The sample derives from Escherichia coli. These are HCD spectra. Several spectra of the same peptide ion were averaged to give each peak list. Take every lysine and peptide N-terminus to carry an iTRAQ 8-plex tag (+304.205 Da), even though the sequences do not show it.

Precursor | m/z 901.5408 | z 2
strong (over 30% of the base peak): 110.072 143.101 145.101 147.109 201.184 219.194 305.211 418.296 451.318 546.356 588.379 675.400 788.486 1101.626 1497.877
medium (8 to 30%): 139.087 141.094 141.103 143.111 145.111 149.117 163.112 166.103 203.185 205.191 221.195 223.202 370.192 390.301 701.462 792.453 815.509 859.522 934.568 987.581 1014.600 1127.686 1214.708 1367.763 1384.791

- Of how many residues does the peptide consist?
  Residues: 10.

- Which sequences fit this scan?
  IQELAQNIHK (prob. 0.99)

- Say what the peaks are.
  451.318 y1 | 588.379 y2 | 701.462 y3 | 815.509 y4 | 1014.600 y6 | 1127.686 y7 | 1384.791 y9 | 418.296 b1 | 546.356 b2 | 675.400 b3 | 788.486 b4 | 859.522 b5 | 987.581 b6 | 1101.626 b7 | 1214.708 b8 | 1367.763 y9-NH3 | 390.301 a1 | 110.072 imm H | 305.211 tag ion

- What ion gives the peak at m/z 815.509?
  The ion y4 gives the peak at m/z 815.509; it corresponds to the last 4 residues (NIHK), charge 1+.

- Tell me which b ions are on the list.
  b1, b2, b3, b4, b5, b6, b7 and b8.